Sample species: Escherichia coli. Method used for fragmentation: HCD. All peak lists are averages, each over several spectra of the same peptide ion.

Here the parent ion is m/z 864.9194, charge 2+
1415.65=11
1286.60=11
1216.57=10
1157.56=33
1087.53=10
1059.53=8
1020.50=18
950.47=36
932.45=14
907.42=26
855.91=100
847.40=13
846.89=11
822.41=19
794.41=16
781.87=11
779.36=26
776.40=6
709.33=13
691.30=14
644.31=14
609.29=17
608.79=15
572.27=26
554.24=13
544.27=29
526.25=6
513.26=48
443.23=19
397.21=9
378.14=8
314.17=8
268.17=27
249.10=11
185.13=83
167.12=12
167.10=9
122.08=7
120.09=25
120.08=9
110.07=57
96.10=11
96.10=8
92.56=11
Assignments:
185.13: y1 +R(+10)
314.17: y2 +E
513.26: y4 +AQ
779.36: y6 +HE
907.42: y7 +Q
1020.50: y8 +L
1157.56: y9 +H
1286.60: y10 +E
781.87: y12++ +FE
443.23: b3 +R(+10)FE
572.27: b4 +E
709.33: b5 +H
822.41: b6 +L
950.47: b7 +Q
1087.53: b8 +H
544.27: b8++
1216.57: b9 +E
608.79: b9++
644.31: b10++ +A
167.12: y1-H2O
794.41: a6
1059.53: a8
855.91: p-H2O++
110.07: immonium H
120.08: immonium F
609.29: b9++ 13C
Best hit: R(+10)FEEHLQHEAQER(+10)
Match confidence: 99%
Monoisotopic mass: 1727.8243 Da
Bonds covered: 11 of 12
Organism: Escherichia coli
Stretches of unproven order: F2-E3